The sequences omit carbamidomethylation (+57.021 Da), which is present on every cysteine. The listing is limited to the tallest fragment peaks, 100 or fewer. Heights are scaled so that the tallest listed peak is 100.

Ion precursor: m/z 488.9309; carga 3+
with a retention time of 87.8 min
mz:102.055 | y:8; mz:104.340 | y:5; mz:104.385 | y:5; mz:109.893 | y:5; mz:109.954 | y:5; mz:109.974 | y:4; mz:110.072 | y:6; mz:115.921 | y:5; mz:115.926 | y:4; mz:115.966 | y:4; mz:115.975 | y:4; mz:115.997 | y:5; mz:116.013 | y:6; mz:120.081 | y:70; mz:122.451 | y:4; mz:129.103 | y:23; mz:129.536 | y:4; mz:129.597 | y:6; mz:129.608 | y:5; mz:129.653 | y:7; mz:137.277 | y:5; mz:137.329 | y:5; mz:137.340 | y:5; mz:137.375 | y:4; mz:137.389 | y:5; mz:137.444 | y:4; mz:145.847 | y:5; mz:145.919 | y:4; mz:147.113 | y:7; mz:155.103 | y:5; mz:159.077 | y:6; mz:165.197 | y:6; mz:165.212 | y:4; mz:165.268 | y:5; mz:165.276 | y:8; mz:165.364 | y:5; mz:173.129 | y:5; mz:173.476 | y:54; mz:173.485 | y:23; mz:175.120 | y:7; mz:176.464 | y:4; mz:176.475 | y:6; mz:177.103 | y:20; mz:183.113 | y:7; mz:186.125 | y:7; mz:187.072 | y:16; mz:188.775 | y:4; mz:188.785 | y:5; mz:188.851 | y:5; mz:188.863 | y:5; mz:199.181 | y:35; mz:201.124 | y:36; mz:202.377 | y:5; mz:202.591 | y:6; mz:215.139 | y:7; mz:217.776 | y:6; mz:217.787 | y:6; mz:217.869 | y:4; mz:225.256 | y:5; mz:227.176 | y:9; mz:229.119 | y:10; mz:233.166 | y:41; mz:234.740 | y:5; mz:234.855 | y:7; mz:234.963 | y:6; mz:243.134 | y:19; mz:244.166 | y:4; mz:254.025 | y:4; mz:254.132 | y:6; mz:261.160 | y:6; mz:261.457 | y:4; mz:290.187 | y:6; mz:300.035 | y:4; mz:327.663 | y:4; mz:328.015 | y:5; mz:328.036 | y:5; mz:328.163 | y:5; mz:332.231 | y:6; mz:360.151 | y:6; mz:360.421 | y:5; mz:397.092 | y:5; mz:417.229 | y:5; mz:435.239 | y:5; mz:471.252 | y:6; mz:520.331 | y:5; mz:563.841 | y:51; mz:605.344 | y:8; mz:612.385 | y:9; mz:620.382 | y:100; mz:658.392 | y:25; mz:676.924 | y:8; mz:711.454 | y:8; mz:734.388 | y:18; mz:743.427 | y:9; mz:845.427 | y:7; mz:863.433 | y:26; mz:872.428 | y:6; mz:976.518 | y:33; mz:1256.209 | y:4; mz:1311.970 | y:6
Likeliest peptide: FIEVLEECLGKK - near certain, 99%
Mods: only the fixed ones | Molecular formula: C66H109N15O20S | Error: +1.0 ppm | Matched intensity: 24% | Cleavages seen: 7 of 11 | Source protein: NAD-dependent epimerase/dehydratase family protein (DVU_3356, Q725R8) | Taxon: Nitratidesulfovibrio vulgaris | Order taken from the database: F1-I2, E3-V4, C8-L9, G10-K11
What each peak is:
147.113: y1
332.231: y3
605.344: y5
734.388: y6
863.433: y7
976.518: y8
261.160: b2
129.103: y1-H2O
845.427: y7-H2O
233.166: a2
102.055: imm E
120.081: imm F

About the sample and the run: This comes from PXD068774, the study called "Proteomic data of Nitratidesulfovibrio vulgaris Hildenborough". Sampled organism(s): Nitratidesulfovibrio vulgaris str. Hildenborough. Sample details: strain: Hildenborough DSM 644; material: whole cell pellet; treatment: no sulfamethoxazole; dose: 0 µM; medium: hydrogen, acetate, sulfate; time: day 31, late stationary phase; extract: tryptic digest of crude extract. The protease used was trypsin. MS2 spectra: HCD, acquired on Orbitrap Fusion.